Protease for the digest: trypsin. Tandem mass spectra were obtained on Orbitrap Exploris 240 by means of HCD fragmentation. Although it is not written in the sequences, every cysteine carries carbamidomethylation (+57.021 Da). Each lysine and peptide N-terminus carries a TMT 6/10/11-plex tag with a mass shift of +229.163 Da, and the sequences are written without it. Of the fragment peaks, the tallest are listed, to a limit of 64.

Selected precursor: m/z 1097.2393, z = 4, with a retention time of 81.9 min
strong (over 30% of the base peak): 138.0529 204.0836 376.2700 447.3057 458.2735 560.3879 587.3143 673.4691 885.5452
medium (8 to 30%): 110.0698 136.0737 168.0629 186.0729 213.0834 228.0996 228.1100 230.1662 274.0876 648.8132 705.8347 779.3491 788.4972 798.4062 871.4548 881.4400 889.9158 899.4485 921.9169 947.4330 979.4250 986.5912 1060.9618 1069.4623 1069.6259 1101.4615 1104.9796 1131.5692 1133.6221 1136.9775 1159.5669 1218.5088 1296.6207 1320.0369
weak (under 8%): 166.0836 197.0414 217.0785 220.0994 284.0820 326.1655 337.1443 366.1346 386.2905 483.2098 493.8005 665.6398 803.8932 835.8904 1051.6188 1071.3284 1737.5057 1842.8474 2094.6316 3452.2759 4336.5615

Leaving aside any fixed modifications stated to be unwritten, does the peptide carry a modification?
Yes, the peptide is modified: oxidation on M11 and oxidation on M28.

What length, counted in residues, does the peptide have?
35 residues long.

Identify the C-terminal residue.
Lysine (K)

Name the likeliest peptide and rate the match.
IDEPNTPYHNM(ox)IGDDEDAYSDSEGNEVM(ox)TPDILAK
Match probability: 99%

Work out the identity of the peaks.
376.2700 -> y1, 447.3057 -> y2, 560.3879 -> y3, 673.4691 -> y4, 788.4972 -> y5, 885.5452 -> y6, 986.5912 -> y7, 493.8005 -> y7^2, 1133.6221 -> y8, 458.2735 -> b2, 587.3143 -> b3, 798.4062 -> b5, 899.4485 -> b6, 1159.5669 -> b8, 1296.6207 -> b9, 648.8132 -> b9^2, 705.8347 -> b10^2, 779.3491 -> b11^2, 835.8904 -> b12^2, 921.9169 -> b14^2, 979.4250 -> b15^2, 1101.4615 -> b17^2, 1136.9775 -> b18^2, 1218.5088 -> b19^2, 1069.6259 -> y8-CH4SO, 881.4400 -> b6-H2O, 871.4548 -> a6, 1131.5692 -> a8, 213.0834 -> internal PD, 217.0785 -> internal SE, 326.1655 -> internal PDI, 110.0698 -> H immonium, 136.0737 -> Y immonium, 230.1662 -> cleaved tag